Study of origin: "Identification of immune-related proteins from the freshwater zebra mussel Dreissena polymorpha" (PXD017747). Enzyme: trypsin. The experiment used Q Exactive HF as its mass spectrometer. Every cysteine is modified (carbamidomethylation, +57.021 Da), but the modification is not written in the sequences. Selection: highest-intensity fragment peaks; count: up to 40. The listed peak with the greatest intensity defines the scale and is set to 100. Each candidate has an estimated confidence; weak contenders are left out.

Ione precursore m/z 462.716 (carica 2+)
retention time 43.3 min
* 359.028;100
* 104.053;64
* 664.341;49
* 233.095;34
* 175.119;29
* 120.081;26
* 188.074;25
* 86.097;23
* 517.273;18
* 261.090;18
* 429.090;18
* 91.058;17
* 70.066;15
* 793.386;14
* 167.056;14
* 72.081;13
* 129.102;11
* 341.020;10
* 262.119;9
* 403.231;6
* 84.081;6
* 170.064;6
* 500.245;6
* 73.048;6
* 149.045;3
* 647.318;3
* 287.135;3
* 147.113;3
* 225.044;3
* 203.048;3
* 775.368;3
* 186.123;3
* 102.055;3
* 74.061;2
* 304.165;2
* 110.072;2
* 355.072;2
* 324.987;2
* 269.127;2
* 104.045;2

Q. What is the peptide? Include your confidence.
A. {"MEFNVER": "secure"}

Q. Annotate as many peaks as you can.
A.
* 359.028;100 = ?
* 104.053;64 = imm(M)
* 664.341;49 = y5+
* 233.095;34 = a2+
* 175.119;29 = y1+
* 120.081;26 = imm(F)
* 188.074;25 = ?
* 86.097;23 = ?
* 517.273;18 = y4+
* 261.090;18 = b2+
* 429.090;18 = ?
* 91.058;17 = ?
* 70.066;15 = ?
* 793.386;14 = y6+
* 167.056;14 = ?
* 72.081;13 = imm(V)
* 129.102;11 = ?
* 341.020;10 = ?
* 262.119;9 = int(FN)
* 403.231;6 = y3+
* 84.081;6 = ?
* 170.064;6 = ?
* 500.245;6 = y4-NH3+
* 73.048;6 = ?
* 149.045;3 = ?
* 647.318;3 = y5-NH3+
* 287.135;3 = y2-NH3+
* 147.113;3 = ?
* 225.044;3 = ?
* 203.048;3 = ?
* 775.368;3 = y6-H2O+
* 186.123;3 = ?
* 102.055;3 = imm(E)
* 74.061;2 = ?
* 304.165;2 = y2+
* 110.072;2 = ?
* 355.072;2 = ?
* 324.987;2 = ?
* 269.127;2 = ?
* 104.045;2 = ?

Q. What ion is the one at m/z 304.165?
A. The identity of the m/z 304.165 peak is y2+: the last 2 residues (ER), charge 1+.

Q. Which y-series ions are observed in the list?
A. y1, y2, y3, y4, y5 and y6.